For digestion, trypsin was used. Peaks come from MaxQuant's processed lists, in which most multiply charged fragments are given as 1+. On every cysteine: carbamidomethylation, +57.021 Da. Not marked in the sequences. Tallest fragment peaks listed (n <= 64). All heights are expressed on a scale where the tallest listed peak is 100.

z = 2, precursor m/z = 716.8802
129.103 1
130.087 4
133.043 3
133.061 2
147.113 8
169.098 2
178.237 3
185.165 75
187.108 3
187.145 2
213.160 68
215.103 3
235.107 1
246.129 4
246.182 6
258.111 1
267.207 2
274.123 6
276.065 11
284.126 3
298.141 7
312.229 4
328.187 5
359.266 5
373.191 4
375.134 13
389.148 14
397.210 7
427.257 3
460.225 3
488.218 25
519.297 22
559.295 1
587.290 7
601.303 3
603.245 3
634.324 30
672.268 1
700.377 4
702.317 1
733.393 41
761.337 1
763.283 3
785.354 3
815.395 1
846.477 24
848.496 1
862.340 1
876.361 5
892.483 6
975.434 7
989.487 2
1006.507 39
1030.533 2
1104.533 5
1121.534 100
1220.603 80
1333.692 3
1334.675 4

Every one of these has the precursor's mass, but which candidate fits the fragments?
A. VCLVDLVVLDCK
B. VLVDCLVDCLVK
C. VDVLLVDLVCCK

Option: B; peptide: VLVDCLVDCLVK.

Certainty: 99%
Fragment annotation:
147.113  y1 +K
246.182  y2 +V
359.266  y3 +L
519.297  y4 +C
634.324  y5 +D
733.393  y6 +V
846.477  y7 +L
1006.507  y8 +C
1121.534  y9 +D
1220.603  y10 +V
1333.692  y11 +L
213.160  b2 +VL
312.229  b3 +V
427.257  b4 +D
587.290  b5 +C
700.377  b6 +L
129.103  y1-18
130.087  y1-17
989.487  y8-17
185.165  a2
559.295  a5
187.108  internal VD-28
215.103  internal VD
246.129  internal CL-28
274.123  internal CL
276.065  internal DC
328.187  internal LVD
373.191  internal CLV
375.134  internal VDC
389.148  internal DCL
488.218  internal LVDC
133.043  immonium C(cam)